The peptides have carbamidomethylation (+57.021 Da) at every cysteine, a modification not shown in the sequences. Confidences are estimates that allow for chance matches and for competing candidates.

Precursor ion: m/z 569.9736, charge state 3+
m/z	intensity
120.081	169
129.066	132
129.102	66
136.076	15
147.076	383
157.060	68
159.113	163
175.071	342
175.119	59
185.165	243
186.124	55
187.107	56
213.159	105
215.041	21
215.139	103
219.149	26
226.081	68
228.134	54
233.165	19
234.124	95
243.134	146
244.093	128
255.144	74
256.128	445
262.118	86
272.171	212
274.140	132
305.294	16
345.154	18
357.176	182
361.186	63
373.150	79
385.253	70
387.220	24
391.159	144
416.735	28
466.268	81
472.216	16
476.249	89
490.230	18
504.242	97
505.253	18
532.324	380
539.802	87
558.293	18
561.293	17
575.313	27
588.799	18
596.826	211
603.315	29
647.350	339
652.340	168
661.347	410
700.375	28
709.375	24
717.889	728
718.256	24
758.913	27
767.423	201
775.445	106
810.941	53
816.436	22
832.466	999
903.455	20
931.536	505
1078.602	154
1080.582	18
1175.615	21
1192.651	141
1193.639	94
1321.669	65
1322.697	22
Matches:
- SSVLENFVGKDFLPR [very strong]
Modifications: none
Formula: C78H122N20O23
Mass error: -0.1 ppm
Explained intensity: 91%
Bond coverage: 14 of 14
Observed mass: 1706.899 Da
Matched peaks:
120.081: F immonium
147.076: a2
157.060: b2-H2O
159.113: internal SV-CO
175.071: b2
175.119: y1
185.165: internal VL-CO
186.124: internal GK
187.107: internal SV
213.159: internal VL
215.139: internal LE-CO
226.081: internal EN-H2O
234.124: internal NF-CO
243.134: internal LE
244.093: internal EN
255.144: y2-NH3
256.128: b3-H2O
262.118: internal NF
272.171: y2
274.140: b3
357.176: internal LEN
361.186: internal NFV
373.150: internal ENF-H2O
385.253: y3
387.220: b4
391.159: internal ENF
416.735: y7²⁺
466.268: y8²⁺
490.230: internal ENFV
504.242: internal LENF
532.324: y4
539.802: y9²⁺
588.799: b11²⁺
596.826: y10²⁺
647.350: y5
652.340: y11-H2O²⁺
661.347: y11²⁺
709.375: y12-NH3²⁺
717.889: y12²⁺
758.913: y13-NH3²⁺
767.423: y13²⁺
775.445: y6
810.941: y14²⁺
832.466: y7
931.536: y8
1078.602: y9
1175.615: y10-NH3
1192.651: y10

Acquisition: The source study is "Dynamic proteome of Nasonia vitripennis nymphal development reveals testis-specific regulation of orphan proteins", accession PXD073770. The sample was sourced from Nasonia vitripennis. Digestion of the proteins employed trypsin. Spectrometer: Q Exactive HF.